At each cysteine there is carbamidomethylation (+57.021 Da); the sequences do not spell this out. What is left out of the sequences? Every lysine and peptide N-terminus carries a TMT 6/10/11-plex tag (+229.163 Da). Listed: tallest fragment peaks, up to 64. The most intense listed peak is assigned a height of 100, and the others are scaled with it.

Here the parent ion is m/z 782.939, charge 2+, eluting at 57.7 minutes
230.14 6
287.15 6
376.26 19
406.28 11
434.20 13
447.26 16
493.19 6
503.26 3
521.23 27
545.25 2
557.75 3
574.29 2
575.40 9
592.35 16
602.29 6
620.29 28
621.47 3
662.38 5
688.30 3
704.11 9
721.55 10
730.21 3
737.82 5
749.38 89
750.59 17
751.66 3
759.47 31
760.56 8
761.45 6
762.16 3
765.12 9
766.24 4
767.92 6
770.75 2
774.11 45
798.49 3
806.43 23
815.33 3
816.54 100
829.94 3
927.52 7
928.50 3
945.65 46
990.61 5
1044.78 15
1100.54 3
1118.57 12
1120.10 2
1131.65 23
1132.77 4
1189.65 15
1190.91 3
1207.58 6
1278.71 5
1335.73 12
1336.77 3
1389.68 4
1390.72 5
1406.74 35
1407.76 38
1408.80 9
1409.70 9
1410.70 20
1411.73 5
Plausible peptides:
* GFSVEGPSQAK (0.99)
Intensity explained: 70%; Bond coverage: 10 of 10; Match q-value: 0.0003; Protein match: Filamin-A (FLNA, P21333); Cleavage: one end was not made by the enzyme; Residues the ladder does not order: none
Ions assigned:
287.15 b1
376.26 y1
406.28 a2
434.20 b2
447.26 y2
493.19 a3
503.26 b3-H2O
521.23 b3
575.40 y3
592.35 a4
602.29 b4-H2O
620.29 b4
621.47 b4 isotope
662.38 y4
749.38 b5
759.47 y5
760.56 y5 isotope
774.11 p-H2O++
798.49 y6-H2O
806.43 b6
816.54 y6
927.52 y7-H2O
945.65 y7
990.61 b8
1044.78 y8
1100.54 b9-H2O
1118.57 b9
1131.65 y9
1132.77 y9 isotope
1189.65 b10
1278.71 y10

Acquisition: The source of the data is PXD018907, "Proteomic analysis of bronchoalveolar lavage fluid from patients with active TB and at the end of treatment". In terms of species, the sample is from Homo sapiens. Enzymatic digestion was performed using trypsin. The instrument was Orbitrap Fusion Lumos, and the fragmentation method was CID. Fragment m/z values are accurate only to about 0.5.